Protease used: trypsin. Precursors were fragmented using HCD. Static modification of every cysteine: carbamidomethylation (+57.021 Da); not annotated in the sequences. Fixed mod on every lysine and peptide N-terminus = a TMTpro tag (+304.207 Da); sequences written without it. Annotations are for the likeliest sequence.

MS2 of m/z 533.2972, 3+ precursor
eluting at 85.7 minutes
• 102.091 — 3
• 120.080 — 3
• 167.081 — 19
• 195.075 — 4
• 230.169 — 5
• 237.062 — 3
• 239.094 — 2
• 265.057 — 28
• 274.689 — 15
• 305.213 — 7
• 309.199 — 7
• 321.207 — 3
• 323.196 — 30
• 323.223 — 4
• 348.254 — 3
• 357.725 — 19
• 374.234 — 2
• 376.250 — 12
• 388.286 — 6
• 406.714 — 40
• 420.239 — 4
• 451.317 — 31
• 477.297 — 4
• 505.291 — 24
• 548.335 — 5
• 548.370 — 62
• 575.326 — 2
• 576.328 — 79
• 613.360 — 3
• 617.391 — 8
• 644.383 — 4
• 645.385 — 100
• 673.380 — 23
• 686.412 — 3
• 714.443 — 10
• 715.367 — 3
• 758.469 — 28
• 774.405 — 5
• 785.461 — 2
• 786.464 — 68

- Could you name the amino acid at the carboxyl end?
  K (lysine).

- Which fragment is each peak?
  451.317 (y1), 548.370 (y2), 274.689 (y2(2+)), 715.367 (y3), 406.714 (y4(2+)), 376.250 (b1), 505.291 (b2), 576.328 (b3), 673.380 (b4), 786.464 (b5), 617.391 (y3-98), 309.199 (y3-98(2+)), 714.443 (y4-98), 357.725 (y4-98(2+)), 348.254 (a1), 477.297 (a2), 548.335 (a3), 645.385 (a4), 758.469 (a5), 237.062 (PS(+79.97)-28 internal), 265.057 (PS(+79.97) internal), 305.213 (tag ion)

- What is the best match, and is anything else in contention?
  {"AEAPLPS(+79.97)PK": "very high, 99%"}